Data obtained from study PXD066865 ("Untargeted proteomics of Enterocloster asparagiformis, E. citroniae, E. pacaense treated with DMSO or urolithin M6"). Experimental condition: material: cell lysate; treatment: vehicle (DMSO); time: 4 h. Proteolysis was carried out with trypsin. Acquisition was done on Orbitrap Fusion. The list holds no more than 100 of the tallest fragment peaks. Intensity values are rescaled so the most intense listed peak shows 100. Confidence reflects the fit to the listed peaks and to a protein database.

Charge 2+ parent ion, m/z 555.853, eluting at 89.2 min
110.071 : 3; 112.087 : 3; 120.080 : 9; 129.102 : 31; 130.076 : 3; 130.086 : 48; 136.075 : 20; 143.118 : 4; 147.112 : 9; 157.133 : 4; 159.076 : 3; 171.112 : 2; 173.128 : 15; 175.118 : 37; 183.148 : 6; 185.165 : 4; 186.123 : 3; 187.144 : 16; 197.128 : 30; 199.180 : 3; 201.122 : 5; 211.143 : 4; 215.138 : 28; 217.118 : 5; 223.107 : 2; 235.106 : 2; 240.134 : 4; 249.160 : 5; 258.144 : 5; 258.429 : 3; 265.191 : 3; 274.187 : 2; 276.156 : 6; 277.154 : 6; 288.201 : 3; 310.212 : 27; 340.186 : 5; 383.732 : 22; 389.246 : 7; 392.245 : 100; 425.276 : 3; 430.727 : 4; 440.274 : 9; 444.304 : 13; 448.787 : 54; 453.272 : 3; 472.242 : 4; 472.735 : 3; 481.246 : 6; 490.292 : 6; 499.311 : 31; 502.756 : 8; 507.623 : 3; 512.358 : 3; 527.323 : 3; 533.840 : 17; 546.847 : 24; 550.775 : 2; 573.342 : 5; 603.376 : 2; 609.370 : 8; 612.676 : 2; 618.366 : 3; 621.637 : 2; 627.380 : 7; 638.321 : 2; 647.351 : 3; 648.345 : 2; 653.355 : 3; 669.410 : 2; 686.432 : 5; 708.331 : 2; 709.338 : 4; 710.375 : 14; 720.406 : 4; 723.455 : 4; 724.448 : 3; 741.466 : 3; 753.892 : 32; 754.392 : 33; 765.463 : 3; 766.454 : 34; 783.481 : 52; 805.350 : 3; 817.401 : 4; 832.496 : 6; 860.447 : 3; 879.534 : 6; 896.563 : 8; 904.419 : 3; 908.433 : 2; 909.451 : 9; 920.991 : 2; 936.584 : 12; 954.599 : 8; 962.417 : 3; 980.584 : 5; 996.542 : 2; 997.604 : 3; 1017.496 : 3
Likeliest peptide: ITLPIELRR, 0.99
PTMs: none; Calculated monoisotopic mass: 1109.6921 Da; Cleavages seen: 7 of 8; Order not fixed by the main ion series: L7-R8
Assignments: y1 = 175.12, y3 = 444.30, y4 = 573.34, y5 = 686.43, y6 = 783.48, y6^2 = 392.25, y7 = 896.56, y7^2 = 448.79, y8 = 997.60, y8^2 = 499.31, b2 = 215.14, b4 = 425.28, b8 = 936.58, y5-NH3 = 669.41, y6-H2O = 765.46, y6-NH3 = 766.45, y6-NH3^2 = 383.73, y7-NH3 = 879.53, y7-NH3^2 = 440.27, y8-NH3 = 980.58, b2-H2O = 197.13, b3-H2O = 310.21, a2 = 187.14, p-H2O^2 = 546.85, int(LP-CO) = 183.15, int(LP) = 211.14, int(PIE) = 340.19, int(LPIE) = 453.27, int(PIELR) = 609.37, Imm-R-NH3 = 112.09